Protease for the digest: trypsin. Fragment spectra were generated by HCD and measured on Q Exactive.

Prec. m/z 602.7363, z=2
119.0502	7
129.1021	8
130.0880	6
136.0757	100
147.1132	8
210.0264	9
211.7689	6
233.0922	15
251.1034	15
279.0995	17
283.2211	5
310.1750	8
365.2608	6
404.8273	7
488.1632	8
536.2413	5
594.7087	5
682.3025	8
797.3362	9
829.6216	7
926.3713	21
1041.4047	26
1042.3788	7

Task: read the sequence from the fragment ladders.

The precursor m/z of 602.7363 at charge 2+ translates to a neutral mass of 1203.458 Da.

y series, reading in from the C-terminus, initial value water plus a proton (19.018):
y1 147.1132: +128.0954 = K
y2 310.1750: +163.0618 = Y
y ion 682.3025: +372.1275 = an unassigned stretch
y ion 797.3362: +115.0337 = D
y ion 926.3713: +129.0351 = E
y ion 1041.4047: +115.0334 = D
From the last y ion up to MH+: 163.06 = Y

Combined: YDED<gap 372.1275>YK. These steps give only the mass of each gap.

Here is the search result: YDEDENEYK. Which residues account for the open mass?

Gap 372.1275 -> ENE (372.128)
The peptide's calculated mass is 1203.457 Da.

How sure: confident
Fragment assignments:
y1-18 129.10
y1-17 130.09
Y immonium 136.08
y1 147.11
a2 251.10
b2 279.10
y2 310.18
internal EDEN 488.16
y4-17 536.24
y5 682.30
y6 797.34
y7 926.37
y8 1041.40